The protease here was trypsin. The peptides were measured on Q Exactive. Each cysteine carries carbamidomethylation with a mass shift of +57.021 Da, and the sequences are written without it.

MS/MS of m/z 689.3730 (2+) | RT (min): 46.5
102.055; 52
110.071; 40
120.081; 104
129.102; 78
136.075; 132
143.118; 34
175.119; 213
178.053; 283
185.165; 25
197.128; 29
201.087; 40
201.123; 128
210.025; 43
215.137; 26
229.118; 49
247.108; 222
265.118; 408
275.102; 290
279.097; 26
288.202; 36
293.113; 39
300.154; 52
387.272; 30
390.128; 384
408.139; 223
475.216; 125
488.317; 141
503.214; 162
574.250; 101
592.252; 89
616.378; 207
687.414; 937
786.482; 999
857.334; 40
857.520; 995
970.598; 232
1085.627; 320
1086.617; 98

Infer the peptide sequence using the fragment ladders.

From precursor m/z 689.3730 and charge 2+, the neutral mass comes to 1376.731 Da.

For the y series, read from the C-terminus and start from water plus a proton (19.018):
y1 175.119: +156.101 = R
y2 288.202: +113.083 = L/I
y3 387.272: +99.070 = V
y4 488.317: +101.045 = T
y5 616.378: +128.061 = Q
y6 687.414: +71.036 = A
y7 786.482: +99.068 = V
y8 857.520: +71.038 = A
y9 970.598: +113.078 = L/I
y10 1085.627: +115.029 = D
MH+ minus the last y ion: 292.11 = possibly E + Y

Reading from the N-terminal end, the b series starts at a proton (1.007):
b2 293.113: +292.106 = possibly E + Y
b3 408.139: +115.026 = D
b5 592.252: +184.113 = possibly A + L/I

So far the sequence reads (292.106 Da)DLAVAQTVLR, with masses in place of the unread parts. L stands for leucine or isoleucine, which have the same mass.

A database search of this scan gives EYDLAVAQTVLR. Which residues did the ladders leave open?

292.106 = EY (calculated 292.106)
The peptide's calculated mass is 1376.730 Da.

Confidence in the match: 99%
Peak labels:
y1 +R	175.119
y2 +L	288.202
y3 +V	387.272
y4 +T	488.317
y5 +Q	616.378
y6 +A	687.414
y7 +V	786.482
y8 +A	857.520
y9 +L	970.598
y10 +D	1085.627
b2 +EY	293.113
b3 +D	408.139
b5 +LA	592.252
b2-H2O	275.102
b3-H2O	390.128
b4-H2O	503.214
b5-H2O	574.250
a1	102.055
a2	265.118
TV internal	201.123
DL internal	229.118
YD internal	279.097
DLA internal	300.154
imm(Y)	136.075